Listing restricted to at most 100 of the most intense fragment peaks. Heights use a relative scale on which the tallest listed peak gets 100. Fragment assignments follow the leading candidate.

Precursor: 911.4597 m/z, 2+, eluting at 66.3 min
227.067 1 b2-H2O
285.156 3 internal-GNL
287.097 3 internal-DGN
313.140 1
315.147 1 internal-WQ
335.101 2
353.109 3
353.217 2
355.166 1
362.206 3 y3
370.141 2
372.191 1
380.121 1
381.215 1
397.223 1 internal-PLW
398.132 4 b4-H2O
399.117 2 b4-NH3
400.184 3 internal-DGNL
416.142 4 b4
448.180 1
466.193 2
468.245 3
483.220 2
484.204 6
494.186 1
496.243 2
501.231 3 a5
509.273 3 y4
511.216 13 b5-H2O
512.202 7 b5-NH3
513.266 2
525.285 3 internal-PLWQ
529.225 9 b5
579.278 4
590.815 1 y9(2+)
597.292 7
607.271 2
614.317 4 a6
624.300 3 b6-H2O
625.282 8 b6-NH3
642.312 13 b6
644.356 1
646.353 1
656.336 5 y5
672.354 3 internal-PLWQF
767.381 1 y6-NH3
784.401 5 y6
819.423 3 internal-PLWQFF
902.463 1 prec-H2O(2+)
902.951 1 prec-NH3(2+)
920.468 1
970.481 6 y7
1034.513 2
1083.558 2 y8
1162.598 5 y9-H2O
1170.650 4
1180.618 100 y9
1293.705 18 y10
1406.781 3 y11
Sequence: EDGNLLPLWQFFTNK [0.99]
Taxon: Trypanosoma brucei | Residues the ladder does not order: E1-N4, T13-K15

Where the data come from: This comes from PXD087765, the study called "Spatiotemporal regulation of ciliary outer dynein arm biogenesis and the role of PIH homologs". Sample organism: Trypanosoma brucei. The study examines how PIH proteins, acting as cytoplasmic assembly factors, contribute to outer dynein arm assembly in Trypanosoma brucei. Proximity labelling (BioID) of four PIH proteins was performed, and cytosolic outer dynein arm complexes were pulled down via YFP-tagged intermediate chain IC1 from wild-type and PIH1D1 RNAi-depleted cells (72 h induction) to identify interactors. YFP-IC1 captured on GFP-Trap beads (BioID2 baits on streptavidin beads); on-bead TCEP reduction, MMTS alkylation, overnight trypsin digestion, desalting; LC-MS/MS on TripleTOF 5600. Conditions of this sample: genotype: PIH1D1 RNAi knockdown. The sample was digested using trypsin. The data come from TripleTOF 5600.